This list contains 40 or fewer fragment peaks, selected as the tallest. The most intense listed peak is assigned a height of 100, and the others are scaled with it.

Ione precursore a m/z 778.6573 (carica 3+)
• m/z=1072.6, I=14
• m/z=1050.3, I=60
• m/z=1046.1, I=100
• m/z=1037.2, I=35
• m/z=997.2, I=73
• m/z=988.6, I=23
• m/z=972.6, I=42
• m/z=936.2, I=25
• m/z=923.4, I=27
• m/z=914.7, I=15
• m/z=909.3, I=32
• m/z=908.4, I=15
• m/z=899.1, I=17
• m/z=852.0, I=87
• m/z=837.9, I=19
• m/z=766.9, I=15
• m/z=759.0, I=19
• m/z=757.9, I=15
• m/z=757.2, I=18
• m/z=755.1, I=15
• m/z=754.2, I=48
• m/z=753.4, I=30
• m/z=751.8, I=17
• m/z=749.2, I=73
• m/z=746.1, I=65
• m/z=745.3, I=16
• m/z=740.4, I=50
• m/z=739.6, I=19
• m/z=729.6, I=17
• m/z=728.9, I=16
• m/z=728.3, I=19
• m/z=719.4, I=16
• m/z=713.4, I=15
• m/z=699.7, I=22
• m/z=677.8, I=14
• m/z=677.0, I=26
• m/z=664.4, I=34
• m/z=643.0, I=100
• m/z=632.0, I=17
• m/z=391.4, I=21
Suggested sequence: GSHQMS(+79.97)LDNPDYQQDFFPK (70%); alternatively GS(+79.97)HQMSLDNPDYQQDFFPK (30%)
Taxon: Mus musculus
Precursor neutral mass: 2332.950 Da
Labelled peaks (top candidate):
• m/z=1072.6, I=14 (y8)
• m/z=1050.3, I=60 (b9)
• m/z=1046.1, I=100 (b17++)
• m/z=1037.2, I=35 (?)
• m/z=997.2, I=73 (b17-H3PO4++)
• m/z=988.6, I=23 (?)
• m/z=972.6, I=42 (b16++)
• m/z=936.2, I=25 (b8)
• m/z=923.4, I=27 (b16-H3PO4++)
• m/z=914.7, I=15 (?)
• m/z=909.3, I=32 (y7)
• m/z=908.4, I=15 (?)
• m/z=899.1, I=17 (b15++)
• m/z=852.0, I=87 (?)
• m/z=837.9, I=19 (?)
• m/z=766.9, I=15 (?)
• m/z=759.0, I=19 (?)
• m/z=757.9, I=15 (?)
• m/z=757.2, I=18 (y12++)
• m/z=755.1, I=15 (?)
• m/z=754.2, I=48 (?)
• m/z=753.4, I=30 (?)
• m/z=751.8, I=17 (?)
• m/z=749.2, I=73 (?)
• m/z=746.1, I=65 (p-H3PO4+++)
• m/z=745.3, I=16 (?)
• m/z=740.4, I=50 (?)
• m/z=739.6, I=19 (?)
• m/z=729.6, I=17 (?)
• m/z=728.9, I=16 (?)
• m/z=728.3, I=19 (b13-H3PO4++)
• m/z=719.4, I=16 (?)
• m/z=713.4, I=15 (b12++)
• m/z=699.7, I=22 (y11++)
• m/z=677.8, I=14 (?)
• m/z=677.0, I=26 (?)
• m/z=664.4, I=34 (b12-H3PO4++)
• m/z=643.0, I=100 (y10++)
• m/z=632.0, I=17 (b11++)
• m/z=391.4, I=21 (y6++ or y3)

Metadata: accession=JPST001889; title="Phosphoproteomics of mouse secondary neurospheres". The sample was taken from Mus musculus. Experimental condition: material: secondary neurospheres (neural stem cells). Proteolysis: trypsin. Run on LTQ Orbitrap. MS2 resolution: low (0.5 m/z tolerance).